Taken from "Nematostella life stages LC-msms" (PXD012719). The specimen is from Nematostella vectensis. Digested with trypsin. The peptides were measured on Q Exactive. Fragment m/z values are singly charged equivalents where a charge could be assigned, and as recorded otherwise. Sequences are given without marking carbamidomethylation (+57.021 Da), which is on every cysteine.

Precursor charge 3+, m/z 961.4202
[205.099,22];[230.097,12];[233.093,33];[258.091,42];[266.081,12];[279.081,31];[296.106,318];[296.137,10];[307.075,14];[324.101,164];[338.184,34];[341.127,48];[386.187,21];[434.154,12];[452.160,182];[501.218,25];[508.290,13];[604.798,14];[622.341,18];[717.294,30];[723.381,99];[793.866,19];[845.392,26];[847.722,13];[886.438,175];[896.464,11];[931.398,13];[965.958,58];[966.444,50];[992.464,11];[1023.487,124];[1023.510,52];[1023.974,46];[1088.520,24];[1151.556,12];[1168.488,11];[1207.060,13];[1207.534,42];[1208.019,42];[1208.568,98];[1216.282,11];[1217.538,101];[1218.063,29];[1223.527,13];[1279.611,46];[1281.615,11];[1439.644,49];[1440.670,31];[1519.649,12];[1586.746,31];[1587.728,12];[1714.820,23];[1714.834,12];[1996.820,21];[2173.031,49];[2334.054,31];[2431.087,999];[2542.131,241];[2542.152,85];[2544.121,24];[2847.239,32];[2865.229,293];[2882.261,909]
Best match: CYQPCKDSEKFCAGQHYTNAVYR, confident, 99%
Molecular formula: C123H180N36O39S3
Backbone bonds with an ion: 17 of 22
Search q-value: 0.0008
From protein: Uncharacterized protein (NEMVEDRAFT_v1g243529, A7S8B2)
Position in protein: 300-322
Observed mass: 2881.239 Da
Labelled peaks:
[205.099,22] = ?;[230.097,12] = internal-PC-CO;[233.093,33] = ?;[258.091,42] = internal-PC;[266.081,12] = ?;[279.081,31] = ?;[296.106,318] = a2;[296.137,10] = ?;[307.075,14] = ?;[324.101,164] = b2;[338.184,34] = y2;[341.127,48] = ?;[386.187,21] = internal-PCK;[434.154,12] = b3-H2O;[452.160,182] = b3;[501.218,25] = internal-PCKD;[508.290,13] = y4;[604.798,14] = y10 2+;[622.341,18] = y5;[717.294,30] = internal-PCKDSE;[723.381,99] = y6;[793.866,19] = y13 2+;[845.392,26] = ?;[847.722,13] = ?;[886.438,175] = y7;[896.464,11] = ?;[931.398,13] = ?;[965.958,58] = y16 2+;[966.444,50] = ?;[992.464,11] = ?;[1023.487,124] = ?;[1023.510,52] = y8;[1023.974,46] = ?;[1088.520,24] = ?;[1151.556,12] = y9;[1168.488,11] = ?;[1207.060,13] = y20-H2O 2+;[1207.534,42] = y20-NH3 2+;[1208.019,42] = ?;[1208.568,98] = y10;[1216.282,11] = ?;[1217.538,101] = ?;[1218.063,29] = ?;[1223.527,13] = b20 2+;[1279.611,46] = y11;[1281.615,11] = ?;[1439.644,49] = y12;[1440.670,31] = ?;[1519.649,12] = ?;[1586.746,31] = y13;[1587.728,12] = ?;[1714.820,23] = y14;[1714.834,12] = ?;[1996.820,21] = b16;[2173.031,49] = ?;[2334.054,31] = y19;[2431.087,999] = y20;[2542.131,241] = y21-NH3;[2542.152,85] = ?;[2544.121,24] = ?;[2847.239,32] = ?;[2865.229,293] = ?;[2882.261,909] = precursor